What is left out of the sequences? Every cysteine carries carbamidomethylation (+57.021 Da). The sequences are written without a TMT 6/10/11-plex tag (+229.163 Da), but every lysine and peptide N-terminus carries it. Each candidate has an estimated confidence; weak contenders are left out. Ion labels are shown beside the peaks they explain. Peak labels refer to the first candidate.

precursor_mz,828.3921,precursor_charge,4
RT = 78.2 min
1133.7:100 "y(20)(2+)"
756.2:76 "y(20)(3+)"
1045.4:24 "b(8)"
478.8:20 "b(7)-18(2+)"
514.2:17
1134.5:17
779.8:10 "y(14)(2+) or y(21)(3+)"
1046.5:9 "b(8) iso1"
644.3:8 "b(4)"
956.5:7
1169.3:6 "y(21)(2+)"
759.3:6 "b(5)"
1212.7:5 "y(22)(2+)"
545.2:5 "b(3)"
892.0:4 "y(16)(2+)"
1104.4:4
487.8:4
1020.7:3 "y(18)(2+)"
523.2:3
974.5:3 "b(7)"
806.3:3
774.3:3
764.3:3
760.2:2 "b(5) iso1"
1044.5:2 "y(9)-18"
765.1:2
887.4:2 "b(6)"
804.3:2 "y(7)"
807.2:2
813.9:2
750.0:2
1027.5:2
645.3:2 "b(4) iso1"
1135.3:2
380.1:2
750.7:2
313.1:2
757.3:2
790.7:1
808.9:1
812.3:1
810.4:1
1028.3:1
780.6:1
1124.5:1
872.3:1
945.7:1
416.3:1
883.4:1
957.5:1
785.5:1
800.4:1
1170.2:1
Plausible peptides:
#1 GEEVDQSAPEQEQPATVSHEEEQASTIR (prob. 90%)
Chemical formula: C133[13C]4H217N38[15N]O56
Precursor error: -1.3 ppm
From protein: Band 4.1-like protein 3 (Epb41l3, Q9WV92)
Protein positions: 750-777

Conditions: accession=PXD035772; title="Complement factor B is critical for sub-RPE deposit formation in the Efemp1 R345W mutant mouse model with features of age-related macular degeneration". Sample source (organism): Mus musculus. Peptides were produced with trypsin as the protease. The instrument was Orbitrap Fusion Lumos, and the fragmentation method was CID. Fragment masses are of low resolution, good to about 0.5 m/z.